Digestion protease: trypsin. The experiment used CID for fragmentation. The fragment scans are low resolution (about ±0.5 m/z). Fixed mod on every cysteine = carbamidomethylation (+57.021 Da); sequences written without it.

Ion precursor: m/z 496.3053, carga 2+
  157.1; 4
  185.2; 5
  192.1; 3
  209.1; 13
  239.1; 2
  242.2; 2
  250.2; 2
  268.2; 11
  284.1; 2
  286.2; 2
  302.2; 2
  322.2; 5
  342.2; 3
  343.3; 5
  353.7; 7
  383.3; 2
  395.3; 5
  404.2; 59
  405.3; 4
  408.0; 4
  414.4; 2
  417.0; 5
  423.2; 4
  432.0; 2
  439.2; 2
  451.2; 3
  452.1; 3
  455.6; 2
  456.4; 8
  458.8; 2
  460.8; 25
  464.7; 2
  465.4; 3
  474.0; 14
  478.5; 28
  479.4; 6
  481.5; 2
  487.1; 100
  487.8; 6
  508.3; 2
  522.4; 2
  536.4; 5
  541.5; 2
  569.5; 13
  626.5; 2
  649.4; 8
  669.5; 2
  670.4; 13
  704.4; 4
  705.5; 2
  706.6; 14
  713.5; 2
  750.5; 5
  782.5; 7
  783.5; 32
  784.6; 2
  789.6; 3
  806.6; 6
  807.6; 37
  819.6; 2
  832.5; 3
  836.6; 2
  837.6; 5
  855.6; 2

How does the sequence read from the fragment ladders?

A neutral mass of 990.596 Da follows from the precursor at m/z 496.3053 with charge 2+.

We read the y series from the C-terminus, starting from water plus a proton (19.018):
y? 242.2: +223.2 = an unresolved gap
y? 343.3: +101.1 = T
y? 456.4: +113.1 = L/I
y? 569.5: +113.1 = L/I
y? 706.6: +137.1 = H
y? 807.6: +101.0 = T
From the last y ion to the whole peptide (MH+): 184.0 = maybe A + L/I, or P + S; order not shown

b ladder from the N-terminus, baseline proton = 1.007:
b2 185.2: +184.2 = maybe A + L/I, or P + S; order not shown
b3 286.2: +101.0 = T
b4 423.2: +137.0 = H
b5 536.4: +113.2 = L/I
b6 649.4: +113.0 = L/I
b7 750.5: +101.1 = T
b8 837.6: +87.1 = S
Subtract the last b ion from the whole peptide (MH+, less water): 136.0 = an unresolved gap

What the steps support is {184.2}THLLTS{136.0}; they leave the rest open. L is written for L/I.

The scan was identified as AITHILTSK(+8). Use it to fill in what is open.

184.2: AI, 184.121 by calculation
136.0: K(+8), 136.109 by calculation
Whole peptide: calculated 990.595 Da, measured 990.596.

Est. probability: 0.99
Identified fragments:
185.2  b2
242.2  y2
268.2  b3-18
286.2  b3
343.3  y3
404.2  y7^2
423.2  b4
456.4  y4
460.8  y8^2
487.1  parent-18^2
536.4  b5
569.5  y5
649.4  b6
706.6  y6
750.5  b7
789.6  y7-18
807.6  y7
819.6  b8-18
837.6  b8